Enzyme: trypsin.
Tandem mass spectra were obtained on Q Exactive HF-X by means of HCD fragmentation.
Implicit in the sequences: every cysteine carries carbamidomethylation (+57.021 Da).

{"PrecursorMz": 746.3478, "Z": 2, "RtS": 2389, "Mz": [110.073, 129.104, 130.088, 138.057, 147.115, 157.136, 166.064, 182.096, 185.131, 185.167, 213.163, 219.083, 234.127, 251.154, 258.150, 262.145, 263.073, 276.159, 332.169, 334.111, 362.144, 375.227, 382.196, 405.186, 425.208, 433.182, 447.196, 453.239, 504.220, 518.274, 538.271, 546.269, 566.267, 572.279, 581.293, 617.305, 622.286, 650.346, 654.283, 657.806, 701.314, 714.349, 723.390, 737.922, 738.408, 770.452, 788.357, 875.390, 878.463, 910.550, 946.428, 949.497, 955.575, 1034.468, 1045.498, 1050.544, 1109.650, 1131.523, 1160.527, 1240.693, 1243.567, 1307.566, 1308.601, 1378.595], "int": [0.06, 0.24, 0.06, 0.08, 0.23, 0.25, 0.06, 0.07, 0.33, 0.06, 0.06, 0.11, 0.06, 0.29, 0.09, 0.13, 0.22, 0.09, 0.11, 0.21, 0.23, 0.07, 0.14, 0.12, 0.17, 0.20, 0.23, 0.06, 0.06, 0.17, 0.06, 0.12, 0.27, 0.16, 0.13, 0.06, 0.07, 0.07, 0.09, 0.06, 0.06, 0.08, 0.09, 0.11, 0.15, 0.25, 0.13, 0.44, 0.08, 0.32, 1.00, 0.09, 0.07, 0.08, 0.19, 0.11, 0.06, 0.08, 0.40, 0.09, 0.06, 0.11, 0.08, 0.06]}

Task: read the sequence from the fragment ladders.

Precursor (2+) at m/z 746.3478: neutral mass 1490.681 Da.

y ions, from the C-terminus, starting at water plus a proton (19.018):
y1 147.115: +128.097 = K
y2 262.145: +115.030 = D
y3 425.208: +163.063 = Y
y4 572.279: +147.071 = F
y6 788.357: +216.078 = possibly D + T, or E + S
y7 875.390: +87.033 = S
y8 946.428: +71.038 = A
y9 1045.498: +99.070 = V
y10 1160.527: +115.029 = D
y11 1307.566: +147.039 = M(+15.99)
y12 1378.595: +71.029 = A
Subtracting the last y ion from MH+: 113.09 = L/I

With a proton (1.007) as the starting point, the b ladder from the N-terminus reads:
b2 185.131: +184.124 = possibly A + L/I
b3 332.169: +147.038 = M(+15.99)
b4 447.196: +115.027 = D
b5 546.269: +99.073 = V
b6 617.305: +71.036 = A

Result: LAM(+15.99)DVAS[216.078]FYDK, incomplete where a mass is shown. Mass does not tell L from I, so L stands for either.

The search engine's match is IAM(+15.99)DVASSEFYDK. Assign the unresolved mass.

Gap 216.078 -> SE (216.075)
The peptide's calculated mass is 1490.660 Da.

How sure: almost certain
Matched peaks: y1-H2O (129.104), y1-NH3 (130.088), y1 (147.115), a2 (157.136), b2 (185.131), int AM(+15.99) (219.083), int VAS (258.150), y2 (262.145), int M(+15.99)D (263.073), b3 (332.169), int AM(+15.99)D (334.111), int M(+15.99)DV (362.144), y3 (425.208), int AM(+15.99)DV (433.182), b4 (447.196), a5 (518.274), b5 (546.269), y4 (572.279), b6 (617.305), y11-CH4SO++ (622.286), y11++ (654.283), precursor-CH4SO++ (714.349), y6 (788.357), y7 (875.390), y8 (946.428), y9 (1045.498), y10 (1160.527), y11-CH4SO (1243.567), y11 (1307.566), y12 (1378.595)